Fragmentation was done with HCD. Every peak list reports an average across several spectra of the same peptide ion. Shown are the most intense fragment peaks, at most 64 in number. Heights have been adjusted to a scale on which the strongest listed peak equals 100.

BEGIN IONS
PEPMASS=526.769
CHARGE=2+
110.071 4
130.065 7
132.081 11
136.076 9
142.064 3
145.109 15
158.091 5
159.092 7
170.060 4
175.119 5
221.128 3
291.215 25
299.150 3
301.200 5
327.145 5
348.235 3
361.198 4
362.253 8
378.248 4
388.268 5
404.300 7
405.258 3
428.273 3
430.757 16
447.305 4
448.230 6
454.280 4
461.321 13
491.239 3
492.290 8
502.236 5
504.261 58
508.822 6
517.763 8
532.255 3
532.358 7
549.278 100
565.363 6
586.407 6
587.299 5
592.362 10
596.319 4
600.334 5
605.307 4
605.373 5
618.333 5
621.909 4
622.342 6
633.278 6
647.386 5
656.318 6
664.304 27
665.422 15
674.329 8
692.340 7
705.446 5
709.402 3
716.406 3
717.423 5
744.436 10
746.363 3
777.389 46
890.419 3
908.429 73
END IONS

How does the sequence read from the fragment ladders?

A precursor at m/z 526.769 with charge 2+ means a neutral mass of 1051.523 Da.

Beginning at water plus a proton (19.018), read the y ions from the C-terminus:
y1 175.119: +156.101 = R
y2 361.198: +186.079 = W
y3 448.230: +87.032 = S
y4 549.278: +101.048 = T
y5 664.304: +115.026 = D
y6 777.389: +113.085 = L/I
From: last y ion; to: whole peptide (MH+); difference: 275.14 = M with the terminal +144.10

Take a proton (1.007) as the start and read the b series from the N-terminus:
b ion 504.261: +503.254 = a gap (residues unknown)
b ion 605.307: +101.046 = T
b ion 692.340: +87.033 = S
Beyond the last b ion, up to the whole peptide (MH+, less water): 342.18 = perhaps R + W (order unknown)

This spectrum was matched to (itraq4)-MLDTSWR, which has a computed mass of 1051.524 Da. Telling L from I takes more than these masses.

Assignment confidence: 99%
Fragment annotation: tag ion (145.109), y1-17 (158.091), immonium W (159.092), y1 (175.119), y2 (361.198), y3 (448.230), b3 (504.261), parent-18^2 (517.763), y4-17 (532.255), y4 (549.278), b4-18 (587.299), b4 (605.307), y5 (664.304), b5-18 (674.329), b5 (692.340), y6 (777.389)